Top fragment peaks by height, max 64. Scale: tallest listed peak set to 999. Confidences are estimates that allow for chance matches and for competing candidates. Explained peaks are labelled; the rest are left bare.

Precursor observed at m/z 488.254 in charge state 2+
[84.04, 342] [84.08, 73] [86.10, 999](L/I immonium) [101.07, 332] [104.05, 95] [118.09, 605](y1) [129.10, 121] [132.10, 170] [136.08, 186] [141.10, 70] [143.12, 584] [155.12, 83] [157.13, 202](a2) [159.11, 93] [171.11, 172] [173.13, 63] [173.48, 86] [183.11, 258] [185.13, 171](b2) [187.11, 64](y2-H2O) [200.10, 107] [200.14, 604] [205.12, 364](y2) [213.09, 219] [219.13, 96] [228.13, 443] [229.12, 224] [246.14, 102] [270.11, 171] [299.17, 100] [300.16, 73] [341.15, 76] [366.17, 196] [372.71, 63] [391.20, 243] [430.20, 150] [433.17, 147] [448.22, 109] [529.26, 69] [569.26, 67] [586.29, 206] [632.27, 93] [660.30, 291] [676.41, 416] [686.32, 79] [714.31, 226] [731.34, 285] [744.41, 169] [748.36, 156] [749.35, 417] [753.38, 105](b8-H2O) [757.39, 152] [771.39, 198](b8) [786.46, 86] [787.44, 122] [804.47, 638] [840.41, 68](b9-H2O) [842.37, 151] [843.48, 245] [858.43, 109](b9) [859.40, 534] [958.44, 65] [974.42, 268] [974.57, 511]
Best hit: ALSPDTSVSV (90%)
Modifications: none
Molecular formula: C41H70N10O17
Calculated mass: 974.4920 Da
Cleavages seen: 3 of 9
Protein's organism: Homo sapiens
Residues whose order the peaks leave open: A1-L2, S3-V8
Probably co-isolated: NLYGPDAQV [z=2] - b2 228.13, y2 246.14, b3 391.20, b4 448.22, y5 529.26, y6 586.29, b6 660.30, b7 731.34, y7 749.35, b8 859.40

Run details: The biological material was derived from Homo sapiens. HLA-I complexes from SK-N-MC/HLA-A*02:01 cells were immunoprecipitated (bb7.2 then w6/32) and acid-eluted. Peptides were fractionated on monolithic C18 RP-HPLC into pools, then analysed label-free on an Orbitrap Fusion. Sample details: run type: fraction series; strain: SK-N-MC expressing HLA-A*02:01; material: cells; health: Ewing sarcoma; treatment: untreated; extract: HLA class I peptides (bb7.2 immunoprecipitation); fraction: 5. Sample preparation did not include digestion with a protease. Data were collected on Orbitrap Fusion.